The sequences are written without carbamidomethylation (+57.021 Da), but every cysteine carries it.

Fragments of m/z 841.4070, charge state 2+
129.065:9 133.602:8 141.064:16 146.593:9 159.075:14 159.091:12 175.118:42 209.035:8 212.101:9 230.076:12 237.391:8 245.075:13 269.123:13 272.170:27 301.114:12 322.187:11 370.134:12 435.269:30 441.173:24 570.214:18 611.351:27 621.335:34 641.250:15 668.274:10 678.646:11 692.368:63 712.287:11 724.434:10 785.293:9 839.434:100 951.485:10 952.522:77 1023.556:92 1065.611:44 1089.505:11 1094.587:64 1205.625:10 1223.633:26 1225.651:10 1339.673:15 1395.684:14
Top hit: AGTGGDEAALFAGELFR - high
Intensity explained: 74%
Bonds covered: 12 of 16
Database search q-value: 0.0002
Protein: Peptide chain release factor 1 (prfA, A0A0K2G8F6)
Taxon: Nitrospira moscoviensis
Observed mass: 1680.799 Da
Residues whose order the peaks leave open: A1-G2, T3-G4, G5-D6, G13-E14
What each peak is: y1 = 175.118; y2 = 322.187; y3 = 435.269; y5 = 621.335; y6 = 692.368; y7 = 839.434; y8 = 952.522; y9 = 1023.556; y10 = 1094.587; y11 = 1223.633; y13 = 1395.684; b2 = 129.065; y11-H2O = 1205.625; b3-H2O = 212.101; b4-H2O = 269.123; b6-H2O = 441.173; b7-H2O = 570.214; b8-H2O = 641.250; b9-H2O = 712.287; int(GT-H2O) = 141.064; int(GT) = 159.075; int(GGD) = 230.076; int(DE) = 245.075
Probably mixed in: AGGDWEPMLLPIEPR, charge 2, m/z 840.92; its peaks: y2 = 272.170; b4 = 301.114; y5 = 611.351; y6 = 724.434; y9 = 1065.611

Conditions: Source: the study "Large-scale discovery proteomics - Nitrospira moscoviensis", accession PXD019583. In terms of species, the sample is from Nitrospira moscoviensis. Conditions of this sample: run type: fraction series; strain: M-1; genome: NZ_CP011801.1; material: cells; medium: NOB mineral salts medium with nitrite; setting: membrane bioreactor, steady state; extract: soluble protein fraction, high pH reversed-phase fractionated; fraction: high pH fraction 5. The proteins were cleaved with trypsin. MS used: Q Exactive.